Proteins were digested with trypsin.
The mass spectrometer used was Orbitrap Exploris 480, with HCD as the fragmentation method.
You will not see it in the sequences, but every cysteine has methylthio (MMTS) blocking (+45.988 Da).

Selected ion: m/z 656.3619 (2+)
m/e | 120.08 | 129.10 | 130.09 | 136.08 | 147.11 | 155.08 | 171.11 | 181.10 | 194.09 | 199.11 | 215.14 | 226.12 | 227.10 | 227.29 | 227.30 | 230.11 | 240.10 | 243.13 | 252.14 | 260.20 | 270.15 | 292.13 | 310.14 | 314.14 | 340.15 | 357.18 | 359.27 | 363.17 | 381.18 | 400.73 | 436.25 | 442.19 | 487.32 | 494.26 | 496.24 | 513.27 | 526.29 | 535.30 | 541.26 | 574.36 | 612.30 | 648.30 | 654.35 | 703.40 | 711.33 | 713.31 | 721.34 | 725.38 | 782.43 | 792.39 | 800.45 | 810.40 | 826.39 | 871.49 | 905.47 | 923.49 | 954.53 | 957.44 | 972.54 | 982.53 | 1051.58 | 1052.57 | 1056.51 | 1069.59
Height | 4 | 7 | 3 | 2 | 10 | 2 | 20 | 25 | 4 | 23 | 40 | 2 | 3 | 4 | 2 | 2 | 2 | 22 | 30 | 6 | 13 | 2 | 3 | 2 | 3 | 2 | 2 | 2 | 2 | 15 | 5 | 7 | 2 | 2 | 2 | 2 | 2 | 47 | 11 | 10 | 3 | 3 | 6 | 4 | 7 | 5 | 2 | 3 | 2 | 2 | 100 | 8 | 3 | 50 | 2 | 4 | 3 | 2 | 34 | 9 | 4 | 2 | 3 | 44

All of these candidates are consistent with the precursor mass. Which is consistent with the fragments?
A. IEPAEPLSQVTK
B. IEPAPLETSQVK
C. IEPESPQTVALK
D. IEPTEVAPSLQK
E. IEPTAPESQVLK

IEPTAPESQVLK, labeled E.

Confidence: secure, 99%
Ion assignments:
129.10	y1-H2O
130.09	y1-NH3
147.11	y1
171.11	internal PT-CO
181.10	internal PT-H2O
199.11	internal PT
215.14	a2
227.10	internal EP
243.13	b2
252.14	internal PTA-H2O
260.20	y2
270.15	internal PTA
314.14	internal PES
359.27	y3
400.73	y7^2
436.25	y8^2
442.19	internal PESQ
487.32	y4
494.26	b5-H2O
496.24	internal PTAPE
526.29	y10-H2O^2
535.30	y10^2
541.26	internal PESQV
574.36	y5
654.35	internal PESQVL
703.40	y6
800.45	y7
871.49	y8
954.53	y9-H2O
972.54	y9
1051.58	y10-H2O
1052.57	y10-NH3
1069.59	y10